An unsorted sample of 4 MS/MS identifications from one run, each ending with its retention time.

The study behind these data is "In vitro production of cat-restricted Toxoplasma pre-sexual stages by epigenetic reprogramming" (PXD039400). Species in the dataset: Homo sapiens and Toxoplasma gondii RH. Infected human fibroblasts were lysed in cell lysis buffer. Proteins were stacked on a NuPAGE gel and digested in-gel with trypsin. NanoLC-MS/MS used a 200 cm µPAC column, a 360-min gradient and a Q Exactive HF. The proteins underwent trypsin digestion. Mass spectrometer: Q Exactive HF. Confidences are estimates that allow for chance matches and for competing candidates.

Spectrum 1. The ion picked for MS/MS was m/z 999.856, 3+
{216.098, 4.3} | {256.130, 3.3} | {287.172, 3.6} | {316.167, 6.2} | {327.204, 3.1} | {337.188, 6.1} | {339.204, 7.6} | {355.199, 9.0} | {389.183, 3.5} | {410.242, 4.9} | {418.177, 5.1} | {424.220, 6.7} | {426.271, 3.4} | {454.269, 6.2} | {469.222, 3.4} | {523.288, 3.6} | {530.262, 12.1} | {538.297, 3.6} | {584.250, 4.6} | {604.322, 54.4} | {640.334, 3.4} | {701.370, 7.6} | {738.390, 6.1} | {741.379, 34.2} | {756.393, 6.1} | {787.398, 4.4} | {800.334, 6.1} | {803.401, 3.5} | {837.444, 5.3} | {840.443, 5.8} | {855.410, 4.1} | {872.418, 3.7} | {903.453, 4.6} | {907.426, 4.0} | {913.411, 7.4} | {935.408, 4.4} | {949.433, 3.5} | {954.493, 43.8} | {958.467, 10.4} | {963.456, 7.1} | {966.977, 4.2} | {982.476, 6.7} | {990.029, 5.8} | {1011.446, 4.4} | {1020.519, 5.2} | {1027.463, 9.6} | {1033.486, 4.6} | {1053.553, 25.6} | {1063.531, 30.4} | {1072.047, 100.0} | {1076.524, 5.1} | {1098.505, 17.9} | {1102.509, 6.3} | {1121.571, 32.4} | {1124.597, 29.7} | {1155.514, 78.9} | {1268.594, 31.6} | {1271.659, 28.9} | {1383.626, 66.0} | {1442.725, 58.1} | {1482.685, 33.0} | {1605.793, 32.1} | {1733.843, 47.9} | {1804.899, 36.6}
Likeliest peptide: SAGVSPASVVPLQAGAYGNFAVNVHPNFAR
Estimated confidence: almost certain
Explained peaks:
- b3, 216.098
- int. SPA, 256.130
- int. PLQ, 339.204
- int. VSPA, 355.199
- int. PLQA, 410.242
- int. PASVV, 454.269
- int. PLQAGA, 538.297
- y5, 604.322
- y6, 741.379
- b9, 756.393
- y14²⁺, 803.401
- b10-H2O, 837.444
- y7, 840.443
- y8, 954.493
- y18-NH3²⁺, 958.467
- y18²⁺, 966.977
- y9, 1053.553
- y20-NH3²⁺, 1063.531
- y20²⁺, 1072.047
- y21²⁺, 1121.571
- y10, 1124.597
- y11, 1271.659
- y13, 1442.725
- y14, 1605.793
- y16, 1733.843
- y17, 1804.899
Eluted at 217.1 min

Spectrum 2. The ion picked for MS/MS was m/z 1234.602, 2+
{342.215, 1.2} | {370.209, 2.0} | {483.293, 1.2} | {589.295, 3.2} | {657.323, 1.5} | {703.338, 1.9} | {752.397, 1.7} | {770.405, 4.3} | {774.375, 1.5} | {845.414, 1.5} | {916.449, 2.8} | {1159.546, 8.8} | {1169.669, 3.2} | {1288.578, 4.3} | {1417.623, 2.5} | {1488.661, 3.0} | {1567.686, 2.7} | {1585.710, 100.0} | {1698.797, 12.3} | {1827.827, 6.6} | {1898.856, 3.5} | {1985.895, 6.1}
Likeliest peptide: AAAGVISAEIPAEEGGEAAANPTSER
Estimated confidence: almost certain
Explained peaks:
- a5, 342.215
- b5, 370.209
- b6, 483.293
- y5, 589.295
- y6, 703.338
- b9-H2O, 752.397
- b9, 770.405
- y7, 774.375
- y8, 845.414
- y9, 916.449
- y12, 1159.546
- y13, 1288.578
- y14, 1417.623
- y15, 1488.661
- y16, 1585.710
- y17, 1698.797
- y18, 1827.827
- y20, 1985.895
Eluted at 88.9 min

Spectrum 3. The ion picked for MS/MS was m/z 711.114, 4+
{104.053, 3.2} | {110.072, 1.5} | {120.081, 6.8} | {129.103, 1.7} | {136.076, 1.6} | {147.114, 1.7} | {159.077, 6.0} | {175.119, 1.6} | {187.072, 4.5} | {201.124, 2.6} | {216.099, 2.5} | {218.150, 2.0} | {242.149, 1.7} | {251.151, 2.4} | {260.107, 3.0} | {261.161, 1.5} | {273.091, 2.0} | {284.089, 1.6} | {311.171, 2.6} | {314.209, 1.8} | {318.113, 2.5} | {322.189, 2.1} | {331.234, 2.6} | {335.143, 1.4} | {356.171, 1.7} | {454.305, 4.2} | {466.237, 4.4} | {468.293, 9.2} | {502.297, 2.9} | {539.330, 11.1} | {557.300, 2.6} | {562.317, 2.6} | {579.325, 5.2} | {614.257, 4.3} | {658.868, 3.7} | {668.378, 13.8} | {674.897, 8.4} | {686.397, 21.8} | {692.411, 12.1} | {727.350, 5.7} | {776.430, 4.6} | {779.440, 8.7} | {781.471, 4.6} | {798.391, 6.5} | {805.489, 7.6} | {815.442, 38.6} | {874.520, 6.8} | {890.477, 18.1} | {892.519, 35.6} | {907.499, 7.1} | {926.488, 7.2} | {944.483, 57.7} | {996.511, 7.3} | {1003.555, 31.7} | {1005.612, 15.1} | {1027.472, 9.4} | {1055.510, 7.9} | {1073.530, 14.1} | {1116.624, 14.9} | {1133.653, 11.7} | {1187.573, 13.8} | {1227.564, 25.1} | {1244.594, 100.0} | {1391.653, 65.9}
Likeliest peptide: DAMQSLLLHTNILFGNEEEFAHLAK
Estimated confidence: almost certain
Explained peaks:
- immonium M, 104.053
- immonium H, 110.072
- immonium F, 120.081
- y1-H2O, 129.103
- y1, 147.114
- a2, 159.077
- b2, 187.072
- y2-NH3, 201.124
- int. QS, 216.099
- y2, 218.150
- int. LH, 251.151
- int. MQ, 260.107
- int. LF, 261.161
- y3-NH3, 314.209
- b3, 318.113
- int. AHL, 322.189
- y3, 331.234
- int. FAH, 356.171
- y4, 468.293
- y5, 539.330
- y6, 686.397
- y7, 815.442
- y8, 944.483
- y9-H2O, 1055.510
- y9, 1073.530
- y10, 1187.573
- y11-NH3, 1227.564
- y11, 1244.594
- y12, 1391.653
Eluted at 321.8 min

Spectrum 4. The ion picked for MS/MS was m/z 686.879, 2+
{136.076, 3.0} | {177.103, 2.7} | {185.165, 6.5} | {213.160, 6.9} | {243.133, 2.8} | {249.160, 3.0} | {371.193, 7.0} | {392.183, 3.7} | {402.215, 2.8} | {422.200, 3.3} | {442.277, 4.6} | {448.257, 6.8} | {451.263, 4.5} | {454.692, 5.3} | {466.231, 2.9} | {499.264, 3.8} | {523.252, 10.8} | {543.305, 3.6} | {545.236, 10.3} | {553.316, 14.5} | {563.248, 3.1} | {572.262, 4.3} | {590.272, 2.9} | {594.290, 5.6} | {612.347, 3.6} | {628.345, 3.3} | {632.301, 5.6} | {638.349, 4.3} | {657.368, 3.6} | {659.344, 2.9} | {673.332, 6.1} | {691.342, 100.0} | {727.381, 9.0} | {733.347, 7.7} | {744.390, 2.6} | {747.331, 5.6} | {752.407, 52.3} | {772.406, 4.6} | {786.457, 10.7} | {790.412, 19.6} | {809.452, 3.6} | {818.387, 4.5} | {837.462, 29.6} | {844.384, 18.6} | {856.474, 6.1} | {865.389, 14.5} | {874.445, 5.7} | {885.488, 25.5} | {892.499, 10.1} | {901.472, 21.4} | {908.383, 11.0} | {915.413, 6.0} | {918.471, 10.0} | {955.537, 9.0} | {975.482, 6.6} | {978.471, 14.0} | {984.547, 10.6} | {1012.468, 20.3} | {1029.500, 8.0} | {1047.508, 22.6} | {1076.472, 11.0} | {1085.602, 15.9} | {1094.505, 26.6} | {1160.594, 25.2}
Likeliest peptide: VLLEQVPAGGFDK
Estimated confidence: almost certain
Explained peaks:
- a2, 185.165
- b2, 213.160
- int. LEQ, 371.193
- y3-NH3, 392.183
- y4, 466.231
- y5, 523.252
- int. PAGGFD, 545.236
- y6, 594.290
- y12-H2O²⁺, 628.345
- y7-H2O, 673.332
- y7, 691.342
- y8-H2O, 772.406
- y8, 790.412
- y9, 918.471
- y10-H2O, 1029.500
- y10, 1047.508
- y11, 1160.594
Probably co-isolated: KGFIGPGIDVPAPDM[+15.9949]STGER (3+), giving b9 885.488, y8 908.383, b10 984.547, y10 1076.472
Eluted at 104.4 min